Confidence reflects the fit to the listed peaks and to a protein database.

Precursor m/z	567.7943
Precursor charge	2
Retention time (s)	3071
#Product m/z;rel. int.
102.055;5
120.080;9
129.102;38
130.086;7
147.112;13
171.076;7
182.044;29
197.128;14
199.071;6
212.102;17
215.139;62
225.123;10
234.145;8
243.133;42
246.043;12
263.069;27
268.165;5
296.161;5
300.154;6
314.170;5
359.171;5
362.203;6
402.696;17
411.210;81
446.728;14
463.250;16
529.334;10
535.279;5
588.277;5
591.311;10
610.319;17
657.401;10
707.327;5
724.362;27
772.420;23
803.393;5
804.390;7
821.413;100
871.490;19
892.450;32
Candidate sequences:
1. ELAPNFTQSK: 0.99
Mods: none
Chemical formula: C50H79N13O17
Precursor mass error: +2.1 ppm
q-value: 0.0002
Measured neutral mass: 1133.574 Da
Residues the ladder does not order: E1-L2
Fragment assignments:
102.055 → a1
120.080 → imm. F
129.102 → y1-18
130.086 → y1-17
147.112 → y1
212.102 → PN internal
215.139 → a2
225.123 → b2-18
234.145 → y2
243.133 → b2
296.161 → b3-18
314.170 → b3
359.171 → PNF internal
362.203 → y3
402.696 → y7-17^2
411.210 → y7^2
446.728 → y8^2
463.250 → y4
588.277 → PNFTQ internal
610.319 → y5
724.362 → y6
804.390 → y7-17
821.413 → y7
892.450 → y8

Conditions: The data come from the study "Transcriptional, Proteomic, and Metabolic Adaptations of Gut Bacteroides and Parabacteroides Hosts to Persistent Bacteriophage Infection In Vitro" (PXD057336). Pellets and lyophilized supernatants were lysed in SDS/TEAB, reduced with DTT, alkylated with IAA and trypsin-digested on S-Trap columns. 1D nanoLC-MS/MS ran on a 75 cm C18 column with a 140 min gradient on an Orbitrap Exploris 480, top-15 DDA. Cleavage enzyme: trypsin. Acquisition: HCD on Orbitrap Exploris 480.